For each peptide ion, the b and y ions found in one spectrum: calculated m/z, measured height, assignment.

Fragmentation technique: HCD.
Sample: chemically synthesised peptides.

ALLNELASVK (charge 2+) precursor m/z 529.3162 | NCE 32
[
- 147.113	1500 y1
- 185.128	10000 b2
- 246.181	700 y2
- 298.213	1000 b3
- 333.213	3000 y3
- 380.714	100 y7++
- 404.250	3301 y4
- 412.255	200 b4
- 437.256	900 y8++
- 493.798	200 y9++
- 517.334	2600 y5
- 541.298	500 b5
- 646.377	2700 y6
- 760.420	7998 y7
- 873.504	7900 y8
- 986.588	200 y9
]

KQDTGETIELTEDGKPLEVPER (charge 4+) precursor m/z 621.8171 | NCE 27
[
- 175.119	400 y1
- 201.111	300 y3++
- 330.153	100 b6++
- 380.677	700 b7++
- 401.214	2300 y3
- 420.235	900 y7++
- 437.219	400 b8++
- 457.237	700 y12+++
- 473.235	200 b4
- 494.931	400 y13+++
- 500.283	1000 y4
- 501.741	1200 b9++
- 512.793	1100 y9++
- 530.257	500 b5
- 558.283	500 b10++
- 570.306	3000 y10++
- 608.806	800 b11++
- 629.325	900 y5
- 634.828	4199 y11++
- 659.299	1500 b6
- 685.352	10000 y12++
- 741.894	5698 y13++
- 742.409	5000 y6
- 760.347	4399 b7
- 806.415	6299 y14++
- 839.462	4299 y7
- 862.957	500 y15++
- 873.431	2500 b8
- 928.468	100 b17++
- 992.989	400 b18++
- 1002.474	3201 b9
- 1024.579	300 y9
- 1115.558	700 b10
- 1139.605	200 y10
]

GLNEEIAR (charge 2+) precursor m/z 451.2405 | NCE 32
[
- 171.113	1600 b2
- 175.119	1700 y1
- 246.156	2100 y2
- 285.156	500 b3
- 359.240	3201 y3
- 366.188	200 y6++
- 488.283	4399 y4
- 617.325	3999 y5
- 731.368	10000 y6
]

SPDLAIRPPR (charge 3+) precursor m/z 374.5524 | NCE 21
[
- 185.092	757 b2
- 300.119	303 b3
- 319.708	152 y5++
- 355.227	1060 y6++
- 369.224	454 y3
- 411.769	2424 y7++
- 469.283	10000 y8++
- 474.269	152 b9++
- 517.809	4848 y9++
]

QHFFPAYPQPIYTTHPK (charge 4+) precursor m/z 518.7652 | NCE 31
[
- 147.113	900 y1
- 244.166	3101 y2
- 266.125	1300 b2
- 329.161	1000 b5++
- 373.695	300 y6++
- 381.224	900 y3
- 394.549	800 y10+++
- 413.193	3000 b3
- 446.211	600 b7++
- 478.764	1899 y8++
- 482.272	1300 y4
- 560.262	4299 b4
- 583.320	3301 y5
- 591.319	1700 y10++
- 657.314	300 b5
- 672.851	1000 y11++
- 728.352	5601 b6
- 746.383	5898 y6
- 859.467	700 y7
- 891.415	2600 b7
- 956.520	10000 y8
- 1181.631	300 y10
]

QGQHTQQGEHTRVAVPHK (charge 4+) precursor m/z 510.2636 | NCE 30
[
- 147.113	7144 y1
- 186.087	1428 b2
- 340.659	1428 b6++
- 348.874	714 y9+++
- 381.224	5713 y3
- 433.199	1428 b8++
- 454.277	1428 y8++
- 522.807	5000 y9++
- 529.950	1428 y14+++
- 552.253	2856 b5
- 553.277	1428 b15+++
- 575.636	3572 y15+++
- 587.328	2142 y10++
- 615.839	10000 y11++
- 631.314	6431 b17+++
- 637.330	5000 y17+++
- 679.868	7144 y12++
- 743.897	1428 y13++
- 794.421	2142 y14++
- 829.411	1428 b15++
]

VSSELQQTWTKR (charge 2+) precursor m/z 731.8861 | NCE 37
[
- 175.119	4900 y1
- 187.108	1899 b2
- 274.140	500 b3
- 303.214	1400 y2
- 403.182	1200 b4
- 404.262	2700 y3
- 474.257	300 y7++
- 516.266	500 b5
- 530.799	900 y8++
- 590.341	3401 y4
- 595.320	200 y9++
- 638.836	700 y10++
- 644.325	300 b6
- 682.352	1100 y11++
- 691.389	6001 y5
- 819.447	8198 y6
- 947.506	10000 y7
- 1060.590	5200 y8
- 1189.632	1600 y9
- 1276.664	2900 y10
- 1363.696	1600 y11
]

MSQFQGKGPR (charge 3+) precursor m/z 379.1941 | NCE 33
[
- 165.100	1200 y3++
- 175.119	2600 y1
- 219.080	500 b2
- 229.148	200 y4++
- 257.658	400 y5++
- 272.172	1500 y2
- 321.688	500 y6++
- 329.193	6299 y3
- 347.138	100 b3
- 395.222	2800 y7++
- 457.288	1500 y4
- 459.251	400 y8++
- 502.767	2100 y9++
- 514.310	10000 y5
- 642.368	6299 y6
- 789.437	8101 y7
]

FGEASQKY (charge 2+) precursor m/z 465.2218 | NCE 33
[
- 182.081	2700 y1
- 205.097	9902 b2
- 263.137	300 y4++
- 310.176	8799 y2
- 334.140	3401 b3
- 405.177	1100 b4
- 438.235	1400 y3
- 492.209	200 b5
- 525.267	3899 y4
- 596.304	4800 y5
- 620.267	200 b6
- 725.346	3101 y6
- 748.362	300 b7
- 782.368	10000 y7
]

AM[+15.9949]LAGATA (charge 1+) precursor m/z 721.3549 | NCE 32
[
- 191.103	900 y2
- 219.080	9302 b2
- 332.164	10000 b3
- 390.198	500 y5
- 403.201	2100 b4
- 460.222	2300 b5
- 531.260	2000 b6
- 632.307	600 b7
]

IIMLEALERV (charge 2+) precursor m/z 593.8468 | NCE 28
[
- 227.175	4500 b2
- 274.187	300 y2
- 358.216	1700 b3
- 403.230	600 y3
- 471.300	300 b4
- 480.763	400 y8++
- 516.314	900 y4
- 537.305	100 y9++
- 587.351	2500 y5
- 600.343	200 b5
- 671.380	200 b6
- 716.394	4399 y6
- 829.478	3999 y7
- 960.518	10000 y8
- 1073.602	800 y9
]

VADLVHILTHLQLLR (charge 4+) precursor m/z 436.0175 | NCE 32
[
- 171.113	1700 b2
- 175.119	2300 y1
- 286.140	400 b3
- 288.203	800 y2
- 390.248	4099 y6++
- 401.287	3000 y3
- 415.259	6602 y10+++
- 440.772	2200 y7++
- 448.282	1700 y11+++
- 485.977	1200 y12+++
- 497.314	2500 y8++
- 524.319	3000 y13+++
- 529.346	8901 y4
- 547.998	4500 y14+++
- 553.856	3899 y9++
- 622.385	10000 y10++
- 642.430	7700 y5
- 671.919	1801 y11++
- 728.462	700 y12++
- 779.489	2600 y6
- 880.536	4199 y7
- 993.620	6602 y8
- 1106.704	2800 y9
]

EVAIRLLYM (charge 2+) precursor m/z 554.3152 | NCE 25
[
- 150.058	5654 y1
- 229.118	2391 b2
- 300.155	761 b3
- 313.122	9893 y2
- 398.258	435 b7++
- 426.206	217 y3
- 440.260	217 y7++
- 479.790	435 b8++
- 539.290	217 y4
- 569.341	326 b5
- 682.425	652 b6
- 695.391	2935 y5
- 795.509	6304 b7
- 808.475	1957 y6
- 879.512	10000 y7
- 958.572	2935 b8
- 978.581	109 y8
]